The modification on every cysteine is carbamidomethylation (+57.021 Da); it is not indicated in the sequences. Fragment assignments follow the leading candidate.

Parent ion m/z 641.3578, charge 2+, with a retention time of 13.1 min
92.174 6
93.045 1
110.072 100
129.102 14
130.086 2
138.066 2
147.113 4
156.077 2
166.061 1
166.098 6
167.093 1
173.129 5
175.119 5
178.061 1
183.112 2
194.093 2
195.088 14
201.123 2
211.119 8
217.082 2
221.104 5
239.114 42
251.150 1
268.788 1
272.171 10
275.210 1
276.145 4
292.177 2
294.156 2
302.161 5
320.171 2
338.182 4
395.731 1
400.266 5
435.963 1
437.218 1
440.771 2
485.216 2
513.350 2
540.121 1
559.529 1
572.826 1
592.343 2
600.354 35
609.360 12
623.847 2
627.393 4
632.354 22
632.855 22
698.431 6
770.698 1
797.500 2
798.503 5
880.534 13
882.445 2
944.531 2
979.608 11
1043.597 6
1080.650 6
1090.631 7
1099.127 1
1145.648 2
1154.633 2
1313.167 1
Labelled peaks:
m/z 175.119: y1
m/z 272.171: y2
m/z 400.266: y3
m/z 513.350: y4
m/z 627.393: y5
m/z 698.431: y6
m/z 797.500: y7
m/z 944.531: y8
m/z 1043.597: y9
m/z 572.826: y10^2+
m/z 239.114: b2
m/z 338.182: b3
m/z 485.216: b4
m/z 882.445: b8
m/z 880.534: y8-CH4SO
m/z 979.608: y9-CH4SO
m/z 1080.650: y10-CH4SO
m/z 221.104: b2-H2O
m/z 320.171: b3-H2O
m/z 211.119: a2
m/z 609.360: parent-CH4SO^2+
m/z 632.354: parent-H2O^2+
m/z 173.129: int. TV-CO
m/z 183.112: int. TV-H2O
m/z 201.123: int. TV
m/z 110.072: imm(H)
m/z 632.855: parent-H2O^2+ iso1
Hits:
* HTVM[+15.9949]VANLKPR (prob. 99%)
Modified residues: oxidation on M4 | Matched intensity: 68% | Bond coverage: 10 of 10 | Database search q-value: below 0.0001 | Measured neutral mass: 1280.701 Da

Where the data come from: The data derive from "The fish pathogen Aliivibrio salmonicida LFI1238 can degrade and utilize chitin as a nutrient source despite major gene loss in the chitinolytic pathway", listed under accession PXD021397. Sample organism: Aliivibrio salmonicida LFI1238. Recorded for this sample: strain: LFI1238; medium: minimal medium with 1% beta-chitin as sole carbon source; time: mid-exponential phase. The sample was digested using trypsin. The spectra come from Q Exactive, and fragmentation was by HCD.